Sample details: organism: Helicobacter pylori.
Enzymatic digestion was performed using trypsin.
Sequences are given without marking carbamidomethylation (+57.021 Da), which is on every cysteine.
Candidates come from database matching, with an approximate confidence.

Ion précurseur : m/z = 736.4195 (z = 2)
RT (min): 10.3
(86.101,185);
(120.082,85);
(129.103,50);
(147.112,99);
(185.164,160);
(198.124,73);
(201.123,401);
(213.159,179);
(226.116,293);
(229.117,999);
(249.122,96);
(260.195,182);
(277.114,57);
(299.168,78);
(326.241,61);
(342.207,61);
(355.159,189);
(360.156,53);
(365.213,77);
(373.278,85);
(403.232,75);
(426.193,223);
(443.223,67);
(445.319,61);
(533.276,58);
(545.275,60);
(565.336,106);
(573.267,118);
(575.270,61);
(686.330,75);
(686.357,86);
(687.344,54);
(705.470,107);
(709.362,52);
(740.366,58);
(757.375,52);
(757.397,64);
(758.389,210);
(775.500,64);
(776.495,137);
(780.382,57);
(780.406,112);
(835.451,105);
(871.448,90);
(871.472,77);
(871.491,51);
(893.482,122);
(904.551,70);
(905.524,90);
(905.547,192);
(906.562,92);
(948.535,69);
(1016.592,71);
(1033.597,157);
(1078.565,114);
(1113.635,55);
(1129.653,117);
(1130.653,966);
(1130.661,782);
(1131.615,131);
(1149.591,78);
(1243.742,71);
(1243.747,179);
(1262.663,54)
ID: VELPQ(deam)EAFLAILK
Assignment confidence: 85%
Alternative assignments: something else (prob. 15%)
PTMs: deamidation on Q5; Theoretical neutral mass: 1470.8334 Da; Error: -6.1 ppm; Cleavages seen: 8 of 12; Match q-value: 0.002; Protein: Elongation factor 4 (lepA, O25122); Protein positions: 588-600; Species: Helicobacter pylori; Residues the ladder does not order: V1-E2, A7-A10
Explained peaks:
m/z 147.112: y(1)
m/z 260.195: y(2)
m/z 373.278: y(3)
m/z 775.500: y(7)
m/z 904.551: y(8)
m/z 1033.597: y(9)
m/z 1130.653: y(10)
m/z 1243.742: y(11)
m/z 229.117: b(2)
m/z 342.207: b(3)
m/z 129.103: y(1)-H2O
m/z 1113.635: y(10)-NH3
m/z 201.123: a(2)
m/z 403.232: AFLA internal
m/z 120.082: F immonium